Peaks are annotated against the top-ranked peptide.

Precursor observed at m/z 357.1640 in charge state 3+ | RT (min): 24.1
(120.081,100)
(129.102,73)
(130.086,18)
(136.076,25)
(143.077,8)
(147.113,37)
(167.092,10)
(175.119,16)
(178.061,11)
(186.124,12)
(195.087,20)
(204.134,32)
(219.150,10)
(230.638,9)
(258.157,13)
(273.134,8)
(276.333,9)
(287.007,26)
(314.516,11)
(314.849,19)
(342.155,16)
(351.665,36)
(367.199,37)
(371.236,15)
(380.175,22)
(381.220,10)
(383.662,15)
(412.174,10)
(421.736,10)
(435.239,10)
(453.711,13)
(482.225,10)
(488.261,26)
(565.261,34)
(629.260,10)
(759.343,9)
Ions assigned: 147.11 y1, 204.13 y2, 367.20 y3, 482.23 y4, 629.26 y5, 383.66 y6^2, 412.17 y7^2, 129.10 y1-H2O, 130.09 y1-NH3, 186.12 y2-H2O, 565.26 y5-CH4SO, 351.67 y6-CH4SO^2, 759.34 y7-CH4SO, 380.18 y7-CH4SO^2, 219.15 a2, 167.09 int. GH-CO, 195.09 int. GH, 342.16 int. FGH, 120.08 immonium F, 136.08 immonium Y
Best candidate: VFGHM(ox)DYGK
Match confidence: 99%
Mods: oxidation on M5; Formula: C48H68N12O14S; Calculated mass: 1068.4699 Da; Precursor error: +0.3 ppm; Bonds covered: 7 of 8; Observed mass: 1068.470 Da

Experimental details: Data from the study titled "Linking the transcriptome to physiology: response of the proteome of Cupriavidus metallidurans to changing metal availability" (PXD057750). The sample material stems from Cupriavidus metallidurans CH34. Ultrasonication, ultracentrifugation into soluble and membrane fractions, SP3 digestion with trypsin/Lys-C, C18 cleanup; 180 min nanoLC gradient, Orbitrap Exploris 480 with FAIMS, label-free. Recorded for this sample: medium: Tris-buffered mineral salt medium with sodium gluconate. Digestion protease: trypsin. Peptides were fragmented with HCD and the spectra were recorded on Orbitrap Exploris 480.